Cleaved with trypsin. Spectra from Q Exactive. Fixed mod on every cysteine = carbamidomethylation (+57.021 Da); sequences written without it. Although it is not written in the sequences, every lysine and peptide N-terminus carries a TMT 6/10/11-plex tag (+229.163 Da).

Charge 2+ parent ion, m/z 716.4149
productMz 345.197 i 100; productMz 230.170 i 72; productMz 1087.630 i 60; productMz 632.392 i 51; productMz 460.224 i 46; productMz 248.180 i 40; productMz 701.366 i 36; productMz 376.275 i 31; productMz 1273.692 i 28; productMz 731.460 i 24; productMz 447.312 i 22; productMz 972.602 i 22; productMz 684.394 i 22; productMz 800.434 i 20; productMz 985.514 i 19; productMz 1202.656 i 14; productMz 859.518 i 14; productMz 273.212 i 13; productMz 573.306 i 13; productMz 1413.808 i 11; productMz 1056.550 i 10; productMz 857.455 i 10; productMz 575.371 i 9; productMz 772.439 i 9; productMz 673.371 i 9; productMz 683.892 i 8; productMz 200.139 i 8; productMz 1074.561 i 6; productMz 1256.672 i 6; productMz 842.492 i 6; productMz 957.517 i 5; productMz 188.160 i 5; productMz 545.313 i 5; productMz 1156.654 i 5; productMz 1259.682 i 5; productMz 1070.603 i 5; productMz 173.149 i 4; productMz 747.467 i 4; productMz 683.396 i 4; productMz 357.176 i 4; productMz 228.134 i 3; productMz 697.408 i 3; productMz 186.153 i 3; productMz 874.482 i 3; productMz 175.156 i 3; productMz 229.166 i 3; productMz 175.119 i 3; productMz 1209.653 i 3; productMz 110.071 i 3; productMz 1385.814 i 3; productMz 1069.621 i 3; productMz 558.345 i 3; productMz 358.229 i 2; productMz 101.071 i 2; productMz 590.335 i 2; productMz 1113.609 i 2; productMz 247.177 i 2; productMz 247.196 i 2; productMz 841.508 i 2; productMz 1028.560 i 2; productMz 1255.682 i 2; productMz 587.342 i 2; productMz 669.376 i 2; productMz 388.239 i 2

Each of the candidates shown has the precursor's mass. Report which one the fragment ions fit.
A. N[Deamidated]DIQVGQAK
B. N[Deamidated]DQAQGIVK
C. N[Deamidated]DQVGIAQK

A
Compare the matched b and y ions: 16 for A, 6 for B and 8 for C.

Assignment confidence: 99%
Peak assignments: 101.071 [immonium Q]; 200.139 [QV-CO internal]; 228.134 [QV internal]; 230.170 [whole tag]; 345.197 [b1]; 357.176 [DIQ internal]; 376.275 [y1]; 447.312 [y2]; 460.224 [b2]; 545.313 [a3]; 558.345 [y3-NH3]; 573.306 [b3]; 575.371 [y3]; 632.392 [y4]; 673.371 [a4]; 701.366 [b4]; 731.460 [y5]; 772.439 [a5]; 800.434 [b5]; 842.492 [y6-NH3]; 857.455 [b6]; 859.518 [y6]; 957.517 [a7]; 972.602 [y7]; 985.514 [b7]; 1028.560 [a8]; 1056.550 [b8]; 1069.621 [y8-H2O]; 1070.603 [y8-NH3]; 1087.630 [y8]